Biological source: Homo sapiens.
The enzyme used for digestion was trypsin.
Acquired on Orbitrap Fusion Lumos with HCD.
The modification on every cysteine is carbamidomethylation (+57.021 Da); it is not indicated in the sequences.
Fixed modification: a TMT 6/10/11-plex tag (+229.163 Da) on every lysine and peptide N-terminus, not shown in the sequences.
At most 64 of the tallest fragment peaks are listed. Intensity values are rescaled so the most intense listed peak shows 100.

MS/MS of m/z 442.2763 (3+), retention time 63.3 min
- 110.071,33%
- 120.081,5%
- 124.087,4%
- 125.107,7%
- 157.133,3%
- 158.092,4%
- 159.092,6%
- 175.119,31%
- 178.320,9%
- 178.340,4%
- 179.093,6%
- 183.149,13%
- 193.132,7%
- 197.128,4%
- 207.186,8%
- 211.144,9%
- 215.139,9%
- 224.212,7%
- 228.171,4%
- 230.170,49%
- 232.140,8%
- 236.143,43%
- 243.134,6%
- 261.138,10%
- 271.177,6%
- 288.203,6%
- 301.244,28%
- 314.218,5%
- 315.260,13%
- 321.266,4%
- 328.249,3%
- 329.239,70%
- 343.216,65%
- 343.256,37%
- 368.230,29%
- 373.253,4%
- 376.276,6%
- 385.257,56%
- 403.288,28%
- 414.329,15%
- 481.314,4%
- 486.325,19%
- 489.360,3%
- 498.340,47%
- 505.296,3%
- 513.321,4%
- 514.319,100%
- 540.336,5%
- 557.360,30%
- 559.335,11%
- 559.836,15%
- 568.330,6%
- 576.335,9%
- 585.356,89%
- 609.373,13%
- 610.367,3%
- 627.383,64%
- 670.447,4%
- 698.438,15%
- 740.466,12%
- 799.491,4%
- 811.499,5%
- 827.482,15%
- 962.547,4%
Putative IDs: {"VGQALELPLR": "99%"}
Modified residues: only the fixed ones; Calculated mass: 1323.8077 Da; Precursor error: -0.5 ppm; Cleavages seen: 8 of 9; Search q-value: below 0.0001; Species: Homo sapiens; Precursor neutral mass: 1323.807 Da
Matched peaks:
158.092 y1-NH3
175.119 y1
183.149 int(LP-CO)
193.132 y3^2
211.144 int(LP)
215.139 int(LE-CO)
230.170 intact tag
243.134 int(LE)
271.177 y2-NH3
288.203 y2
301.244 a1
329.239 b1
368.230 y3-NH3
385.257 y3
481.314 y4-NH3
486.325 a3
498.340 y4
514.319 b3
557.360 a4
568.330 b4-NH3
585.356 b4
609.373 y5-H2O
627.383 y5
670.447 a5
698.438 b5
740.466 y6
799.491 a6
811.499 y7
827.482 b6